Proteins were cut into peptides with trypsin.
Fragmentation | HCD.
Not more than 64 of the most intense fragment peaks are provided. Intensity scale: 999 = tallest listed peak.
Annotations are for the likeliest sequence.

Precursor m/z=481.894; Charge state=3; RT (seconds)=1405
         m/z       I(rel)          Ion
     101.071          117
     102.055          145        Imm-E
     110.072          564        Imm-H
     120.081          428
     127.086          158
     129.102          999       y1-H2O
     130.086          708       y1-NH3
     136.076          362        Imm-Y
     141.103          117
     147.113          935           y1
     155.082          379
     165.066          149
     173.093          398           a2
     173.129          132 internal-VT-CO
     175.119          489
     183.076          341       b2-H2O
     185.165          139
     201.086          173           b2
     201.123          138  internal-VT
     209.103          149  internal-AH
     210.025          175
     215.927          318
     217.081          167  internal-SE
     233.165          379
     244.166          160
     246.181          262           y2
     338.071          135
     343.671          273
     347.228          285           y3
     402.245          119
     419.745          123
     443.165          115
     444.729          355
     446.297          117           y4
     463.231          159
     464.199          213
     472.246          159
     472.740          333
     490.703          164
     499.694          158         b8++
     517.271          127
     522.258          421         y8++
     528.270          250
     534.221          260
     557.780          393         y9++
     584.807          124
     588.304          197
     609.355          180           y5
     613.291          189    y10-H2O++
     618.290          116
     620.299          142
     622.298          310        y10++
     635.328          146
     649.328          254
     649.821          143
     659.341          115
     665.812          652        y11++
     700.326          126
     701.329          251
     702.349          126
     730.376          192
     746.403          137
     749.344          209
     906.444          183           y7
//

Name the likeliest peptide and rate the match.
[Acetyl]-ASEAHC[Carbamidomethyl]HYVTVK - 0.85; alternatively none of these - 0.15

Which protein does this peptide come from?
Peroxisomal acyl-coenzyme A oxidase 1 (Acox1, Q9R0H0), residues 526 to 537 (not unique: other genes encoding it, 1).

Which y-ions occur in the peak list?
y1, y2, y3, y4, y5, y7, y8, y9, y10 and y11.

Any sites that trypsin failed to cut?
There are none.

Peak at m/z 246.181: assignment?
m/z 246.181 is labelled y2, which refers to the last 2 residues (VK), charge 1+.